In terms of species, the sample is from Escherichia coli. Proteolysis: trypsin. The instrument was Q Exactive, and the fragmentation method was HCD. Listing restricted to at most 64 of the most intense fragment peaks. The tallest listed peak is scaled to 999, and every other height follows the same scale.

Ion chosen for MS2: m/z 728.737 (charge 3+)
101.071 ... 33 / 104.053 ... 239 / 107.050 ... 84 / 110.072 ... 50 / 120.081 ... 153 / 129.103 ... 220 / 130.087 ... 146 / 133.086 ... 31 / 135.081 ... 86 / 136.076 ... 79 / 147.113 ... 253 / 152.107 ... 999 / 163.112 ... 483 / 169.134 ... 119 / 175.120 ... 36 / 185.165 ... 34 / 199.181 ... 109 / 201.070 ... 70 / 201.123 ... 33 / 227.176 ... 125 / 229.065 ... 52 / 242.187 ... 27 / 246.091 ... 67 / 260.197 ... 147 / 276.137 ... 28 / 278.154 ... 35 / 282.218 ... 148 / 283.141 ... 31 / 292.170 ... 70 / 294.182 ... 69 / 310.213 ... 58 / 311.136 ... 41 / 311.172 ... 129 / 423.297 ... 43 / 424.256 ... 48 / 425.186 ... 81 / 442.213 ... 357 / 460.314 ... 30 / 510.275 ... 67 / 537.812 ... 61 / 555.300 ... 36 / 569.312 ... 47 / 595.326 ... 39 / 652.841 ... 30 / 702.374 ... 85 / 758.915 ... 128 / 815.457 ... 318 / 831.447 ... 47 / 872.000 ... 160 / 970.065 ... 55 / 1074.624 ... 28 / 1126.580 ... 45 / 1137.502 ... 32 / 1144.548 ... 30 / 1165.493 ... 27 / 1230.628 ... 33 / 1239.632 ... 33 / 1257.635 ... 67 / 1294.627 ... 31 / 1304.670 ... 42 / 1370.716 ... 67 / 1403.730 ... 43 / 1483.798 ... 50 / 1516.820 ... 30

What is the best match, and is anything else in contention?
MNK(cr)ILLVDDDRELTSLLK - 0.99

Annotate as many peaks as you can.
147.113 (y_1), 260.197 (y_2), 460.314 (y_4), 1074.624 (y_9), 537.812 (y_9²⁺), 595.326 (y_10²⁺), 1304.670 (y_11), 652.841 (y_11²⁺), 1403.730 (y_12), 702.374 (y_12²⁺), 1516.820 (y_13), 758.915 (y_13²⁺), 815.457 (y_14²⁺), 872.000 (y_15²⁺), 970.065 (y_16²⁺), 246.091 (b_2), 442.213 (b_3), 555.300 (b_4), 278.154 (b_4²⁺), 129.103 (y_1-H2O), 130.087 (y_1-NH3), 242.187 (y_2-H2O), 229.065 (b_2-NH3), 425.186 (b_3-NH3), 423.297 (internal K(cr)IL), 424.256 (internal NK(cr)I), 104.053 (immonium M)

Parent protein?
Transcriptional regulatory protein CpxR (cpxR, P0AE89), residues 1 to 18.